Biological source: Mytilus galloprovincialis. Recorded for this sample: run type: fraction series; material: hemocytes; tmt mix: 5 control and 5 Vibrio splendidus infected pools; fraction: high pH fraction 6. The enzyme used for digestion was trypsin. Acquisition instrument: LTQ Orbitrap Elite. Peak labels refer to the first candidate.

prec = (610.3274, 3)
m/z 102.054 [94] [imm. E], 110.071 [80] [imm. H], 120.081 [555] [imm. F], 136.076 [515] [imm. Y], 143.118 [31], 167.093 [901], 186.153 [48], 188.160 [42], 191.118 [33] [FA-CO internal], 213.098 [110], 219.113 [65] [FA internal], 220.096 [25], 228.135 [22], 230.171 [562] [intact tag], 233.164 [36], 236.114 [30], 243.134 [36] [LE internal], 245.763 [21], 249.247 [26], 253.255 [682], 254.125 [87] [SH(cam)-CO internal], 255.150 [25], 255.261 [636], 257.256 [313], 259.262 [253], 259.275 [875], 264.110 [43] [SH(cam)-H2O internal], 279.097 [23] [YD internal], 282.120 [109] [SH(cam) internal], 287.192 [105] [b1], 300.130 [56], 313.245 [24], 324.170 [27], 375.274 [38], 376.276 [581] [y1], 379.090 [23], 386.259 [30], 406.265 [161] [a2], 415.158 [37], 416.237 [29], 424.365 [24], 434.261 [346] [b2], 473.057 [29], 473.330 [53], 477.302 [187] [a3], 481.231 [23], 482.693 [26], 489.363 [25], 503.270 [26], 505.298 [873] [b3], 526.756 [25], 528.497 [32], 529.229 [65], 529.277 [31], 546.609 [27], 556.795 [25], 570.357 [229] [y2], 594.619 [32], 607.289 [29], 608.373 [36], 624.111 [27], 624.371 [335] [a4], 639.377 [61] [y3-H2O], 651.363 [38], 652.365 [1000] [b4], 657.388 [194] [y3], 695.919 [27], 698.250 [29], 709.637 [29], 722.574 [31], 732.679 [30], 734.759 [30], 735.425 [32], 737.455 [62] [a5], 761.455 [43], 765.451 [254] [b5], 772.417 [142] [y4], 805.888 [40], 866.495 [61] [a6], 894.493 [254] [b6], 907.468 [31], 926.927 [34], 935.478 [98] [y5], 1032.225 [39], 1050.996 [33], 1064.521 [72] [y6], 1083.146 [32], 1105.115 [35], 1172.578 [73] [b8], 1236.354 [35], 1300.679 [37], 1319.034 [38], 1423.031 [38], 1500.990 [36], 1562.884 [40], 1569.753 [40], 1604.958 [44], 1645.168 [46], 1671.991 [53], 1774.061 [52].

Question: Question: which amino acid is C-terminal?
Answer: Lysine, symbol K.

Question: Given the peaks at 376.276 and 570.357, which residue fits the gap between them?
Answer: The match is histidine (H) with carbamidomethylation: gap 194.081, residue mass 194.080.

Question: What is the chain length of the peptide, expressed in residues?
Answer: 11 residues long.

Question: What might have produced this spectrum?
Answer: (tmt)-GFAFLEYDSH(cam)K(tmt)
Estimated probability: 0.90

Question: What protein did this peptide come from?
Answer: Heterogeneous nuclear ribonucleoprotein R (MGAL_10B033442, A0A8B6EPK5), residues 283 to 293.